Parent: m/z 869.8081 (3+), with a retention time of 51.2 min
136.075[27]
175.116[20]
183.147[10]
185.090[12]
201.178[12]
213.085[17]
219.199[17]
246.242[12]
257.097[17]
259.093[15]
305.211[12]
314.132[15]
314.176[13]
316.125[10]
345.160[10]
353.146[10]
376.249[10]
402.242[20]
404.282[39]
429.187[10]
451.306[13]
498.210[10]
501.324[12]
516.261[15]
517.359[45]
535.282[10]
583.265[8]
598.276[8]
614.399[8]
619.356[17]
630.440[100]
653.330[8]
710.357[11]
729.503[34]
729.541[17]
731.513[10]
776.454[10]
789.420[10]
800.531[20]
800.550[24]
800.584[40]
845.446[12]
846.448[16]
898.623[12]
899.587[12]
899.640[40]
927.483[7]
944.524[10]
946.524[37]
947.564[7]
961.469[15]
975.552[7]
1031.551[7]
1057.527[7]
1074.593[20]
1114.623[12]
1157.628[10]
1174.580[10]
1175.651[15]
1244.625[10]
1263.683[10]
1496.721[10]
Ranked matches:
  [iTRAQ8plex]-VLLVAVPDFSSTQTAC[Carbamidomethyl]LVNLR, 99%
Modified residues: an iTRAQ 8-plex tag on the N-terminus and carbamidomethylation on C16
Formula: C109[13C]7H195N30[15N]O34S
Calculated monoisotopic mass: 2606.4409 Da
Share of listed intensity explained: 46%
Taxon: Felis catus
Order taken from the database: P7-T12, T14-C16, N19-L20
Identified fragments: 175.12 y1, 402.24 y3, 501.32 y4, 614.40 y5, 946.52 y8, 1074.59 y9, 404.28 b1, 517.36 b2, 630.44 b3, 729.50 b4, 800.55 b5, 899.64 b6, 1057.53 y9-NH3, 1157.63 y10-H2O, 1244.63 y11-H2O, 185.09 PD-CO internal, 213.09 PD internal, 345.16 AC[Carbamidomethyl]L internal, 305.21 tag ion

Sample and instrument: The origin of the sample is Felis catus. Conditions of this sample: time: 7 days post-infection. Proteins were cut into peptides with trypsin. Instrument used: TripleTOF 5600.